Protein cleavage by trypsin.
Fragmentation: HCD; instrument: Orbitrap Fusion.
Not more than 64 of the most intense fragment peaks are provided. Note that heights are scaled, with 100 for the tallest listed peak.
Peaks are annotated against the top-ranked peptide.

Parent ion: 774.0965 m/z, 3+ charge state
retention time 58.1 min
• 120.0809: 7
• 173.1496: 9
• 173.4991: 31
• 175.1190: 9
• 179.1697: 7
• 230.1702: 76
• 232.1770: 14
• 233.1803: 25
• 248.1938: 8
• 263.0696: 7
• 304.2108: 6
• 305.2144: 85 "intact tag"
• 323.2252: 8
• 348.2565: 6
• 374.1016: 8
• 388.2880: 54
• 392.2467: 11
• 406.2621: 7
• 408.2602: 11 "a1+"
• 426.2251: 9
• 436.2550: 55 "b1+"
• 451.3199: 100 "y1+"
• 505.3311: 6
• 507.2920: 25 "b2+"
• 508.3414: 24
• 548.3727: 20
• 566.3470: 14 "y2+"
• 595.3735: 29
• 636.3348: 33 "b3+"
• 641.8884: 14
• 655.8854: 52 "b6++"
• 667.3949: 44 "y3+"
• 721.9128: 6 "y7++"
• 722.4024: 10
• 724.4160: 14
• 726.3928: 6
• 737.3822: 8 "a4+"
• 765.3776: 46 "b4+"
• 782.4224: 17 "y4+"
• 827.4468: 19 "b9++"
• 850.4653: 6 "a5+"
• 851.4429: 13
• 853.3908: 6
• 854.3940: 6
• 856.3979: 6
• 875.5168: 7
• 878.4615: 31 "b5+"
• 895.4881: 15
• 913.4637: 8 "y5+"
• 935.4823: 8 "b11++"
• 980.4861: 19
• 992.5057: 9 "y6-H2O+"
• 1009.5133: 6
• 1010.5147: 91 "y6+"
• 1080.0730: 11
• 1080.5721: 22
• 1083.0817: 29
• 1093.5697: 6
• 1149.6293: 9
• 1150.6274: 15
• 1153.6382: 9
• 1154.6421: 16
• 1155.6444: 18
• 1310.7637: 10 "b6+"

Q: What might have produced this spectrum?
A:
- [TMTpro]-MAEELK[TMTpro]PMDTDK[TMTpro] | 99%

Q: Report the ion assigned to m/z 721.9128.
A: Ion: y7++. m/z: 721.9128. Corresponds to the last 7 residues (KPMDTDK), charge 2+.

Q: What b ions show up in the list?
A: b1, b2, b3, b4, b5, b6, b9 and b11.

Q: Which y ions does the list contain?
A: y1, y2, y3, y4, y5, y6 and y7.

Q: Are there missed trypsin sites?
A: There are none.